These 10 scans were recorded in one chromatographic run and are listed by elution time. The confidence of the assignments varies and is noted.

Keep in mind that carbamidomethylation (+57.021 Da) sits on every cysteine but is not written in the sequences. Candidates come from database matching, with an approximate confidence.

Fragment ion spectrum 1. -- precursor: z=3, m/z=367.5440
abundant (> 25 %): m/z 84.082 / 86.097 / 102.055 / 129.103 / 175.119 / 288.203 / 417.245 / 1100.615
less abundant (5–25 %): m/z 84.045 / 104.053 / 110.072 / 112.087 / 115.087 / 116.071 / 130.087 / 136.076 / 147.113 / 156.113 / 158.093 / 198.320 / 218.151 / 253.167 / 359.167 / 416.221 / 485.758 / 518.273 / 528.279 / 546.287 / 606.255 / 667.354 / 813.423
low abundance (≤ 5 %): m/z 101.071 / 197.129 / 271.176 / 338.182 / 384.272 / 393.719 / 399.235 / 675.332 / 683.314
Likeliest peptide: RLEREIER, very likely
Monoisotopic mass: 1099.6098 Da | Source protein: Putative goodpasture antigen-binding protein (A0A3Q0KT36)
Interpreted peaks: 84.05 imm. E-H2O | 86.10 imm. L/I | 102.06 imm. E | 112.09 imm. R-NH3 | 158.09 y1-NH3 | 175.12 y1 | 253.17 b2-NH3 | 399.24 b3 | 416.22 y6^2 | 417.25 y3 | 528.28 y4-H2O | 546.29 y4 | 667.35 b5-NH3 | 813.42 y6-H2O | 1100.62 parent

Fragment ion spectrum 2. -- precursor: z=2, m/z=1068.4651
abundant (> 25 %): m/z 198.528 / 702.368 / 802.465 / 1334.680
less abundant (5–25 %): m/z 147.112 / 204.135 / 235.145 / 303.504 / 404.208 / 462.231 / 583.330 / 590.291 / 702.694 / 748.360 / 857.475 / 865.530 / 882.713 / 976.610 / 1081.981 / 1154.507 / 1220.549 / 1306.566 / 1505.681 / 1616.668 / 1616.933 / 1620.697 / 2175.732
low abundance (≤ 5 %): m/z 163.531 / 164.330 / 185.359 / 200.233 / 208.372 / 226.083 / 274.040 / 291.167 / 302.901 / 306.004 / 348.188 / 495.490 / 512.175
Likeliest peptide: not identified

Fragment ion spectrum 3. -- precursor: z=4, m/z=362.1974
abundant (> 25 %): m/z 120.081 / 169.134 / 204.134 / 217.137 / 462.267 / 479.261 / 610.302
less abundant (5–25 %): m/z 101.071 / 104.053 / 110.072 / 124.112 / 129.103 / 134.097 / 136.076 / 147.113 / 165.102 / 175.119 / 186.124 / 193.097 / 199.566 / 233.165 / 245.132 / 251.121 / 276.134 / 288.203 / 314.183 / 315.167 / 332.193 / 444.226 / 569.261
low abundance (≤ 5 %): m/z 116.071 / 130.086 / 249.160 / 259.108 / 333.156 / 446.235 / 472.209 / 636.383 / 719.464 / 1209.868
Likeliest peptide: none found

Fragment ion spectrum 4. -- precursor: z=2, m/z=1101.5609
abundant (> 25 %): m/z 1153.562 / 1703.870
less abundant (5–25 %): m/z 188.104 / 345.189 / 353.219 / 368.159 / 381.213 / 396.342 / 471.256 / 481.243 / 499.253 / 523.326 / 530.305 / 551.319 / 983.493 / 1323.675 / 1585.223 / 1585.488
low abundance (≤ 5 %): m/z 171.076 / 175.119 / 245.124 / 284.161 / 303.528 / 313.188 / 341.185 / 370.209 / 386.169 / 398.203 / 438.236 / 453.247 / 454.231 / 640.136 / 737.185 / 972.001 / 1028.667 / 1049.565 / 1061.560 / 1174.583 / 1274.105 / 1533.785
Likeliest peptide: no reliable match

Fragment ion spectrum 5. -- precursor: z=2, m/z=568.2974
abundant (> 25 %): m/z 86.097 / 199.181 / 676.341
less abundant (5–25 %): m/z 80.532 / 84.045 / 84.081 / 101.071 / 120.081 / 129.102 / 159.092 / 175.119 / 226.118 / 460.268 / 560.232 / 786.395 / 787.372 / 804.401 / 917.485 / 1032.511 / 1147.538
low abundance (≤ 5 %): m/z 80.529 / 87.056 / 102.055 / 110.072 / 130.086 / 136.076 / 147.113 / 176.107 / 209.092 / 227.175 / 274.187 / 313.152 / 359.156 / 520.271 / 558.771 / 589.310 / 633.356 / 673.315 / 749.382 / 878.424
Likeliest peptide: MTVKTDERR, toss-up
Interpreted peaks: 84.05 imm. E-H2O | 84.08 imm. K-NH3 | 102.06 imm. E | 175.12 y1 | 460.27 b4 | 676.34 b6 | 787.37 b7-H2O

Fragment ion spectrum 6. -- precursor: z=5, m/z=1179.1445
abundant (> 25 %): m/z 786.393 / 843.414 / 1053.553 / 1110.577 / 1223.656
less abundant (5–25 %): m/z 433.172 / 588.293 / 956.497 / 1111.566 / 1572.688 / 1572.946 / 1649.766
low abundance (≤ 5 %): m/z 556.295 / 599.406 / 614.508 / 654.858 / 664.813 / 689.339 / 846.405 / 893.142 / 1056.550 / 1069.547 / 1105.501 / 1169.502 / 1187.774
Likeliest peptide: unassigned

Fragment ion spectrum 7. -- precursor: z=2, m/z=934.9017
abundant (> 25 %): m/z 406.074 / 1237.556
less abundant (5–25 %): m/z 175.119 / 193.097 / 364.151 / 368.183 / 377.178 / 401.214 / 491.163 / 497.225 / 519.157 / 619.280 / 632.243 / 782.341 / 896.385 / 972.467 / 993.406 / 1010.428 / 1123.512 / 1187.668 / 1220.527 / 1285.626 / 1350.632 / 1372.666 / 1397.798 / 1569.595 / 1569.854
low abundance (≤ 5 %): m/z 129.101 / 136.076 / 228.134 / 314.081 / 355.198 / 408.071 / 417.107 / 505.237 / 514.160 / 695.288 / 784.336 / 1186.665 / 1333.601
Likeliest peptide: not identified

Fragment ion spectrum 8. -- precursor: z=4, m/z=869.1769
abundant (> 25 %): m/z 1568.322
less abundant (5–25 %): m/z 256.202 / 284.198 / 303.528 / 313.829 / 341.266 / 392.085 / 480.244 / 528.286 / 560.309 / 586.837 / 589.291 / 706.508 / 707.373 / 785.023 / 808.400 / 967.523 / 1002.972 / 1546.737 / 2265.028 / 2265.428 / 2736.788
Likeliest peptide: TPTDKELKEM[Oxidation]LDESPGPLNFTM[Oxidation]FINLFGEK, toss-up
Interpreted peaks: 480.24 y4 | 707.37 y6 | 967.52 y8 | 1546.74 b13

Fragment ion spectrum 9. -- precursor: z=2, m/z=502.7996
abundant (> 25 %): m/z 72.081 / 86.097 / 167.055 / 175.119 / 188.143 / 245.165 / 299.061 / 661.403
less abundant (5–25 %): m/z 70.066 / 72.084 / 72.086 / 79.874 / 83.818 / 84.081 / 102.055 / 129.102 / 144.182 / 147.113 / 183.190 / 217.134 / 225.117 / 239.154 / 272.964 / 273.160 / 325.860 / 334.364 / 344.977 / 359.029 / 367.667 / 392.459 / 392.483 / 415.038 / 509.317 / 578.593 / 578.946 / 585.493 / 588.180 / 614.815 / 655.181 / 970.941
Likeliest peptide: no confident match

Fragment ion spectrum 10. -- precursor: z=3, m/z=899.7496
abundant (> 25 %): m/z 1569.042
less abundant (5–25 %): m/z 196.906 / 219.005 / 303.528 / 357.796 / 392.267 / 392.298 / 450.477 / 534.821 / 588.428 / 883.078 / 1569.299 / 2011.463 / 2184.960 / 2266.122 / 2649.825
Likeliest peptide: unknown

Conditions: Species of origin: Schistosoma mansoni. Adult worms perfused from mice at 45 days, fixed in RNAlater, microdissected; sonicated, RapiGest denaturation, reduction/alkylation, trypsin digestion; nano-LC-MS/MS DDA on Q Exactive HF, Orbitrap Fusion (CID/HCD) or Q Exactive (geLC). Conditions of this sample: material: esophageal fragment; time: adult, 45 days after mouse infection. Cleavage enzyme: trypsin.